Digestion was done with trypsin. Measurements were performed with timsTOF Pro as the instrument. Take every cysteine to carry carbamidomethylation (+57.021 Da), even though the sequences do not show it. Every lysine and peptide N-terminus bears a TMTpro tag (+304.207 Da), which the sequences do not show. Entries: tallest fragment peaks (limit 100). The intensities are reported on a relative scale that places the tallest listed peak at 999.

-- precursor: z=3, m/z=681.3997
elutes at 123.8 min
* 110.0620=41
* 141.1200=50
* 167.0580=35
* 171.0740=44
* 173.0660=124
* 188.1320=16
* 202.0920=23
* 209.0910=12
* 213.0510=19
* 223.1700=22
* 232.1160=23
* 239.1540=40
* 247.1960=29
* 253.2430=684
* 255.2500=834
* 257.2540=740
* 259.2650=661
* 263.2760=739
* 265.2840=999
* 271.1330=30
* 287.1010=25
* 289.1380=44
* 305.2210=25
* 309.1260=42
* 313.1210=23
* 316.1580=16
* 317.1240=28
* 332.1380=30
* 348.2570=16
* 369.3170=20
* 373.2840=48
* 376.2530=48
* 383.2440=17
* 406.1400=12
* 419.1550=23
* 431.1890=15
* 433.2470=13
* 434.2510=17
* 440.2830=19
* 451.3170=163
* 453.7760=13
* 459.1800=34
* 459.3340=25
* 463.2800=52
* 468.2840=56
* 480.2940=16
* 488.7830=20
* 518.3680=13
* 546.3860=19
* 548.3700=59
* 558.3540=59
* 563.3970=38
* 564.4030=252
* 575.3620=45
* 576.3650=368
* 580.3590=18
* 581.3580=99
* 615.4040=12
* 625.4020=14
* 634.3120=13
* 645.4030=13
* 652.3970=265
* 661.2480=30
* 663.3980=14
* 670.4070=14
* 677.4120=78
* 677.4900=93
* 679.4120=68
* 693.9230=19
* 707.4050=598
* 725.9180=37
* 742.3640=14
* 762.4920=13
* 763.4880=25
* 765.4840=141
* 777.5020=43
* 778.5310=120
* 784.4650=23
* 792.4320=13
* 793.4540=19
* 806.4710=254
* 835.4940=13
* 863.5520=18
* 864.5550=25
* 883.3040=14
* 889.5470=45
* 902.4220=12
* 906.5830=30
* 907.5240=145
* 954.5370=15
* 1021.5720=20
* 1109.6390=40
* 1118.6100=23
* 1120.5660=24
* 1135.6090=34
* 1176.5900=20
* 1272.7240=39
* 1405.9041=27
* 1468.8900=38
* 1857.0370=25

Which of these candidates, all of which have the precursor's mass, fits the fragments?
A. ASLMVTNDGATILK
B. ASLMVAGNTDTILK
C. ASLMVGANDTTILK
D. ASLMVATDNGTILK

ASLMVTNDGATILK, choice A. b and y ions that find a matching peak: 12 for A, 9 for B, 9 for C and 9 for D.

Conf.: secure
Assignments: a1 (348.2570) | b1 (376.2530) | y1 (451.3170) | b2 (463.2800) | a3 (548.3700) | b3-H2O (558.3540) | y2 (564.4030) | b3 (576.3650) | y3 (677.4900) | a4 (679.4120) | b4 (707.4050) | y4 (778.5310) | b5 (806.4710) | y6 (906.5830) | b6 (907.5240) | b7 (1021.5720) | b9-NH3 (1176.5900)